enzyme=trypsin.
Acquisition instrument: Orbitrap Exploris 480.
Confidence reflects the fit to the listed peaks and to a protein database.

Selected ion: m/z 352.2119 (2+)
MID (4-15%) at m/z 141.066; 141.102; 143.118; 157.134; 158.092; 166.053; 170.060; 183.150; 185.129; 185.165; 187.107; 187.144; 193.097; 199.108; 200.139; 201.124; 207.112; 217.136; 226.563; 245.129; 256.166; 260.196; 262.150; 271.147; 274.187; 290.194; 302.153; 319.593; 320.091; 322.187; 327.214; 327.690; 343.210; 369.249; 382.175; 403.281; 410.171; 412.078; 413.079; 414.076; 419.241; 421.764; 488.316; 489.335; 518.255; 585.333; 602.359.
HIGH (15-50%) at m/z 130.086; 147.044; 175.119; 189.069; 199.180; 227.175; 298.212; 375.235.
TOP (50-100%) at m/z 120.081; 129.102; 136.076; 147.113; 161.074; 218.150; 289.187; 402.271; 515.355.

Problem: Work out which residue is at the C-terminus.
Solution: Residue: lysine (K).

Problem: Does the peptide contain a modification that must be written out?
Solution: The answer is no.

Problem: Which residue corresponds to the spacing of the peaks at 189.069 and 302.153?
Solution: Observed difference: 113.084. Matching residue: leucine or isoleucine (L/I). Residue mass: 113.084.

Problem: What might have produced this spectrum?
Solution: GMLLAAK (probable, 95%)

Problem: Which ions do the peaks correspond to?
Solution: y1-H2O at 129.102; y1-NH3 at 130.086; y1 at 147.113; a2 at 161.074; b2 at 189.069; y2-H2O at 200.139; y2-NH3 at 201.124; y2 at 218.150; internal-LAA at 256.166; y3 at 289.187; internal-LLA at 298.212; b3 at 302.153; prec-H2O^2 at 343.210; internal-LLAA at 369.249; y4 at 402.271; y5 at 515.355

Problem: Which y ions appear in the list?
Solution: y1, y2, y3, y4 and y5.

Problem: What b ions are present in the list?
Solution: b2 and b3.

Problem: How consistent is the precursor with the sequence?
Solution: Calculated m/z: 352.2122; error: -0.8 ppm.

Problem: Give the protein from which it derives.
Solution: Methionine--tRNA ligase (metG, H9UC66), residues 626 to 632.